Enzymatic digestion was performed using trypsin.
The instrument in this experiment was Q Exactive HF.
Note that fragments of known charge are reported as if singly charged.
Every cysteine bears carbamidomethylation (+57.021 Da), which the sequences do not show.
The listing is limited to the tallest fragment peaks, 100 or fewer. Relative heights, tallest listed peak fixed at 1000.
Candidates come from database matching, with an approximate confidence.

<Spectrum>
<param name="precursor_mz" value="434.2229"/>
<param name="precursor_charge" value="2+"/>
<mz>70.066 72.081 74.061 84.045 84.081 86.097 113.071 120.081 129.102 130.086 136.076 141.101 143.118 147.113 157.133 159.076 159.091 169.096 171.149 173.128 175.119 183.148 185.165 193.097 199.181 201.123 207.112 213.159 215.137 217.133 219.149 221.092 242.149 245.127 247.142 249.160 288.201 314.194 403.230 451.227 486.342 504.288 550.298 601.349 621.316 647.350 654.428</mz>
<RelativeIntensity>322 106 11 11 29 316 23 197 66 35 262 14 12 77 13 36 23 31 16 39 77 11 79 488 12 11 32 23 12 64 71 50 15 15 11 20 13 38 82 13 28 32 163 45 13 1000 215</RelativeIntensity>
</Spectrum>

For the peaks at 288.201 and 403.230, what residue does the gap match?
Gap of 115.029 observed, consistent with residue mass 115.027 for serine (S) with formylation.

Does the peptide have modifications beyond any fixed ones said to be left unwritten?
Yes, report formylation on S5.

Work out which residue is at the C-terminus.
Arginine, written R.

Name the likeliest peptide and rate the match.
GYPFS[Formyl]LR
Assignment confidence: 90%
Alternative assignments: none in contention

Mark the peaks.
| m/z | ion |
|---|---|
| 175.119 | y1 |
| 288.201 | y2 |
| 403.230 | y3 |
| 550.298 | y4 |
| 647.350 | y5 |
| 221.092 | b2 |
| 193.097 | a2 |
| 217.133 | PF-28 internal |
| 245.127 | PF internal |
| 70.066 | imm P |
| 86.097 | imm L/I |
| 120.081 | imm F |
| 136.076 | imm Y |

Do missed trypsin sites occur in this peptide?
No site was missed.

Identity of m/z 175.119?
The ion y1 gives the peak at m/z 175.119; it corresponds to the last residue (R), charge 1+.